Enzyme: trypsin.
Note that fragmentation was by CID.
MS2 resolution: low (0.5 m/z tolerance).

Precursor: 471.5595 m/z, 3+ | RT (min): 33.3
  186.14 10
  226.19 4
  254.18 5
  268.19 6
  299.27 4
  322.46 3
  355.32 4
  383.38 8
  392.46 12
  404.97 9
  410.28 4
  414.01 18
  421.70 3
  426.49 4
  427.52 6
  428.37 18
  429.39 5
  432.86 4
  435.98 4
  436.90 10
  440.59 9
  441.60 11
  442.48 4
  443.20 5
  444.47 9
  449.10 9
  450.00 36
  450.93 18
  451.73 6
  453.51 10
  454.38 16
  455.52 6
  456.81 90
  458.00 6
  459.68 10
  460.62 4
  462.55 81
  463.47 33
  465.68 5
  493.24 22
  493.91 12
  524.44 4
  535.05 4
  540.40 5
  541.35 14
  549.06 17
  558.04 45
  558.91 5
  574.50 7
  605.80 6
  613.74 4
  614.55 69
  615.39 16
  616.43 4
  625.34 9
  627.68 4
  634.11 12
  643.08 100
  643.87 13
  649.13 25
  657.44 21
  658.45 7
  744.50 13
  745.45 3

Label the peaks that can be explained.
mz,ion
186.14,b2
299.27,b3
428.37,b4
429.39,b4 isotope
436.90,y7++
493.24,y8++
541.35,b5
558.04,y9++
614.55,y10++
634.11,b11++ or y11-H2O++
643.08,y11++
744.50,y6
745.45,y6 isotope

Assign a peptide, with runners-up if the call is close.
[+57.0215]-AGLELQEEDHSK - 85%

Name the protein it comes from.
Protein AroA(G) (aroA, P39912), residues 81 to 92.

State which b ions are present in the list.
b2, b3, b4 and b5.

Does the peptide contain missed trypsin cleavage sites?
Missed sites: 0.

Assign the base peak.
Ion: y11++. m/z: 643.08. Corresponds to the last 11 residues (GLELQEEDHSK), charge 2+.